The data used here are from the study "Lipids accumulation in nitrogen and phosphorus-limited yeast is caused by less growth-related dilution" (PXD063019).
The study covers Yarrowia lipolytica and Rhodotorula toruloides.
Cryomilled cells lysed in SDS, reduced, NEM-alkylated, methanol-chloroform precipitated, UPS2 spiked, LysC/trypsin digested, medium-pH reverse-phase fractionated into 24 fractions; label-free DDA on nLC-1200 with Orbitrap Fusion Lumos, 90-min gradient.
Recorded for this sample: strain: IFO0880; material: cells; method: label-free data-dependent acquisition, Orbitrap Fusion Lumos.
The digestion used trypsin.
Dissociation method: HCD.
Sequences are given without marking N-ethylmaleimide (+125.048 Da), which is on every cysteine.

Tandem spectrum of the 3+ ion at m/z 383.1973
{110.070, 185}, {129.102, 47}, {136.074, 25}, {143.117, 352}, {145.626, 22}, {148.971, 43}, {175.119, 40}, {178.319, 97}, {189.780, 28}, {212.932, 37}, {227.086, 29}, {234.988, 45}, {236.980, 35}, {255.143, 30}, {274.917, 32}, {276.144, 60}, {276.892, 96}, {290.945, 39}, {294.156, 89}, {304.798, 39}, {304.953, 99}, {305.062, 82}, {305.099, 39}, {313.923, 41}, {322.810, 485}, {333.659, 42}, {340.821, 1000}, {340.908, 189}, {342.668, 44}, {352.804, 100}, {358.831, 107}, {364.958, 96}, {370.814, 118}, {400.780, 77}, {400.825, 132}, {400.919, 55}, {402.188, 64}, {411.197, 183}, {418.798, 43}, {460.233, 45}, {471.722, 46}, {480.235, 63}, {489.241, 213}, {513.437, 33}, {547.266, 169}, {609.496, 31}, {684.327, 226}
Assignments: 110.070 immonium H, 143.117 a2, 175.119 y1, 255.143 y2-NH3, 294.156 internal-GVH, 333.659 y6-H2O++, 342.668 y6++, 402.188 y7-H2O++, 411.197 y7++, 460.233 y4, 480.235 y9-H2O++, 489.241 y9++, 547.266 y5, 684.327 y6
Putative peptide: GIGVHHSGMPR
Est. probability: 0.99
Competing matches: n/a
Mods: none | Elemental formula: C48H78N18O13S | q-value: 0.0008 | Precursor neutral mass: 1146.570 Da